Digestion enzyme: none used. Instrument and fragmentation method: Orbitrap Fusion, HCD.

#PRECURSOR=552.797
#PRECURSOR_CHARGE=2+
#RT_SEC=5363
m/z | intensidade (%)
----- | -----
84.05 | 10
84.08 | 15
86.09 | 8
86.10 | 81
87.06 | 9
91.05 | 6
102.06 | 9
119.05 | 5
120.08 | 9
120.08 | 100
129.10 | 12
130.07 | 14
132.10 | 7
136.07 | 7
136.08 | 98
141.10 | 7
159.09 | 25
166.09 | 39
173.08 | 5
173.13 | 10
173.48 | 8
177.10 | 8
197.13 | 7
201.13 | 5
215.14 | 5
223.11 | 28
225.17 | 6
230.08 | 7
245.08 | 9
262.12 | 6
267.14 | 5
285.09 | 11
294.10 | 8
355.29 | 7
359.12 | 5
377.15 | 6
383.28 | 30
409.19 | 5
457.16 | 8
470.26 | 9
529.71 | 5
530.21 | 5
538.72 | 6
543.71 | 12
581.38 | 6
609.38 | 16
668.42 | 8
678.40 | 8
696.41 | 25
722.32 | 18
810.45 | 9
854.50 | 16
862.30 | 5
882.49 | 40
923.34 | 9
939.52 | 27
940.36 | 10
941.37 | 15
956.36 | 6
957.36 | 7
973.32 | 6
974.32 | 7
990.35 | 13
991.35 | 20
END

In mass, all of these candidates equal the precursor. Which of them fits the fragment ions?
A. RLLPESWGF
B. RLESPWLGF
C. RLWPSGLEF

A

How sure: very strong, 99%
Assigned peaks: imm(F) (120.08), imm(L/I) (86.10), b7 (882.49), y1 (166.09), b3 (383.28), y2 (223.11), b8 (939.52), b6 (696.41), imm(W) (159.09), y6 (722.32), b5 (609.38), a7 (854.50), imm(E-H2O) (84.05), imm(E) (102.06), b8^2+ (470.26), b6-H2O (678.40), a6 (668.42), a3 (355.29), a5 (581.38), y3 (409.19)